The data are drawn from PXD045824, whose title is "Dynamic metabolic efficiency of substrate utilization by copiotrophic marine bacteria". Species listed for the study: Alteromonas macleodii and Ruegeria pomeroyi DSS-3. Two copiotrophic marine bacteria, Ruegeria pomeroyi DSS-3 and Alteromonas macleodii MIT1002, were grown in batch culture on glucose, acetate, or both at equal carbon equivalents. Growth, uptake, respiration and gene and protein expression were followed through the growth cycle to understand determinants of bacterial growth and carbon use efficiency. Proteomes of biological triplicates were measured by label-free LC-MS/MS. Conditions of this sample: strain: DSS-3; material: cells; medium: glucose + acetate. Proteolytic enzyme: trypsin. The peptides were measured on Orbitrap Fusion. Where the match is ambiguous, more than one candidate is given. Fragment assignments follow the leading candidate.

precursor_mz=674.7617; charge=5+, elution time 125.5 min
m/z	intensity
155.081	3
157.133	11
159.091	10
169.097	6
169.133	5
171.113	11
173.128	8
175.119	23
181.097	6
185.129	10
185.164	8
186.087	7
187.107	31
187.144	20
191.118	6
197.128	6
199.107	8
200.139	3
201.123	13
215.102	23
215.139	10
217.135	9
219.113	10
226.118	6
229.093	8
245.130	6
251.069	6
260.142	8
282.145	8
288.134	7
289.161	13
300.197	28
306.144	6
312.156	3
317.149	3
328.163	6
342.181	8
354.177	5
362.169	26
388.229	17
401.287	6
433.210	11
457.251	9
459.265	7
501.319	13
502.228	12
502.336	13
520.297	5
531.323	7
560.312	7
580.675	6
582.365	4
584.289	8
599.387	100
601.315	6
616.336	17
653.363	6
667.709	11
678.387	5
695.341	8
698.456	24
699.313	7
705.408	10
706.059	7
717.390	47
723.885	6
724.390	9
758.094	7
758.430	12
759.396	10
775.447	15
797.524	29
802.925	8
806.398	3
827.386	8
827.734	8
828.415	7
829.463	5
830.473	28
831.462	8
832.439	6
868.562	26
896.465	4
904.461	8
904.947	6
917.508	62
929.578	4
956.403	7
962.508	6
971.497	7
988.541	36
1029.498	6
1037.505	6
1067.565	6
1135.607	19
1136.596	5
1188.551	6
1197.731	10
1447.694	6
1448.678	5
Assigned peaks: {"y1": 175.119, "int(GAG)": 186.087, "b4-17^2+": 219.113, "int(PAG)": 226.118, "b2": 260.142, "y5^2+": 300.197, "int(VNN)": 328.163, "int(PPF)": 342.181, "int(PAGAG)": 354.177, "y3": 401.287, "y4": 502.336, "y5-17": 582.365, "b5-17": 584.289, "y5": 599.387, "b5": 601.315, "y6": 698.456, "y7": 797.524, "y8": 868.562, "b20^2+": 1037.505, "b11": 1067.565, "y11": 1197.731, "b14": 1447.694}
Possible identities: {"MKPPFPAGAGLYGC(cam)PTTVNNVESIAVVPTILR": "90%"}
Calculated monoisotopic mass: 3368.7625 Da
Error: +2.9 ppm
Share of listed intensity explained: 30%
Species: Ruegeria pomeroyi
Neutral mass: 3368.772 Da
Probable co-eluting peptide: DVFASITDIVGGR (2+, m/z 675.36): b2 215.102, y3 289.161, b3 362.169, y4 388.229, b4 433.210, y7 717.390, y8 830.473, y9 917.508, y10 988.541, y11 1135.607